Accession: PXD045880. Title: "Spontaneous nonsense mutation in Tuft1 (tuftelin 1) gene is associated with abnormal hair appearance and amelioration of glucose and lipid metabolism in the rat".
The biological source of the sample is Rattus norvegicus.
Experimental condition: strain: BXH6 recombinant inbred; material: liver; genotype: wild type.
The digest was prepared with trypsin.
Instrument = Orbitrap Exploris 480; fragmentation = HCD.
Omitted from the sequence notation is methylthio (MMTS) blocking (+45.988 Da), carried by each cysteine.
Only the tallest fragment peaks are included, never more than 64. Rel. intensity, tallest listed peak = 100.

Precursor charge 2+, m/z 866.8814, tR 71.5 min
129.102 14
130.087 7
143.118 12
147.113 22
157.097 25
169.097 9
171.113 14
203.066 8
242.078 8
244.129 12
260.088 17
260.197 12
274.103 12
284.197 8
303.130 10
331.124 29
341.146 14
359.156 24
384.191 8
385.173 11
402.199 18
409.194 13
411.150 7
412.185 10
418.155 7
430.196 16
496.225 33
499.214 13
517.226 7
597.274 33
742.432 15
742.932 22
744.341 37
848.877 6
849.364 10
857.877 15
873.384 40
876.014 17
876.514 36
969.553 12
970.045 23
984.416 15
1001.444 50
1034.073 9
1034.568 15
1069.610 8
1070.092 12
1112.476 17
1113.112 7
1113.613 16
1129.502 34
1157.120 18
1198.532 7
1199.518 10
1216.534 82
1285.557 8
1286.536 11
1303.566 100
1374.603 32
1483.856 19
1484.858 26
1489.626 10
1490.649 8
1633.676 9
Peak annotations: y1 147.11, y2 260.20, y3 409.19, y4 496.23, y5 597.27, y6 744.34, y7 873.38, y8 1001.44, y9 1129.50, y10 1216.53, y11 1303.57, y12 1374.60, y13 1489.63, y15 1633.68, b2 157.10, b3 244.13, b4 359.16, b5 430.20, b6 517.23, y1-NH3 130.09, y8-NH3 984.42, y9-NH3 1112.48, y10-H2O 1198.53, y10-NH3 1199.52, y11-H2O 1285.56, y11-NH3 1286.54, b4-H2O 341.15, b5-H2O 412.19, b6-H2O 499.21, a2 129.10, a5 402.20, parent-H2O^2+ 857.88, int SD 203.07, int GSD-H2O 242.08, int GSD 260.09, int SDA 274.10, int SSQ 303.13, int GSDA 331.12
Plausible peptides:
- VGSDASSQQEFTSCLK: almost certain
Modified residues: only the fixed ones | Calculated monoisotopic mass: 1731.7444 Da | Matched intensity: 70% | Bonds covered: 15 of 15 | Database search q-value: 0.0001 | Neutral mass: 1731.748 Da